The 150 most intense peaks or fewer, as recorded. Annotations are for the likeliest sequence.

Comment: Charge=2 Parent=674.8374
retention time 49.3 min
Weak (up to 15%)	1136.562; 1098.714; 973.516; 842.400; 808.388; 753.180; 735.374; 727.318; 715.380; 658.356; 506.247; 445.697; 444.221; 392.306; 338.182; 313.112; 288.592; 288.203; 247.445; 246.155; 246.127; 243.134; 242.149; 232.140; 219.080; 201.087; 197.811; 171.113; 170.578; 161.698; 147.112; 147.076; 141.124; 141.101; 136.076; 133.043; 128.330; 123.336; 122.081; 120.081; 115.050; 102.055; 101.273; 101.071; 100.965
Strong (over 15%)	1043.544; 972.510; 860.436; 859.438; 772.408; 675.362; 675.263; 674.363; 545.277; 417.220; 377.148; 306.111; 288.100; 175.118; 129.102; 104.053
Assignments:
175.118  y1 +R
232.140  y2 +G
417.220  y4 +GQ
545.277  y5 +Q
658.356  y6 +L
772.408  y7 +N
859.438  y8 +S
972.510  y9 +L
1043.544  y10 +A
306.111  b3 +SSM
377.148  b4 +A
842.400  y8-NH3
288.100  b3-H2O
147.076  a2
219.080  SM internal
242.149  LQ internal
101.071  Q immonium
104.053  M immonium
860.436  y8 M+1
973.516  y9 M+1
Best match: SSMALSNLQGQGR (very strong)
Formula: C53H93N19O20S
Precursor error: +2.8 ppm
Bonds covered: 9 of 12
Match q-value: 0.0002
Source protein: Lunapark zinc ribbon domain-containing protein (AXG93_3217s1540, A0A176VWK3)
Position in protein: 254-266
Protein's organism: Marchantia polymorpha
Residues the ladder does not order: S1-M3, G10-Q11

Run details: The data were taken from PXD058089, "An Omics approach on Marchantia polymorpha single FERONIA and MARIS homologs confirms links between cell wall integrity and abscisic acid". Species of origin: Marchantia polymorpha. Sample conditions: run type: fraction series; material: thallus with rhizoids; pooled conditions: Tak-1, Tak-2, Mpfer-1, Mpmri-1; extract: strong cation exchange fractionation; fraction: SCX fraction 6. Protease: trypsin. Which instrument and fragmentation? Q Exactive Plus and HCD.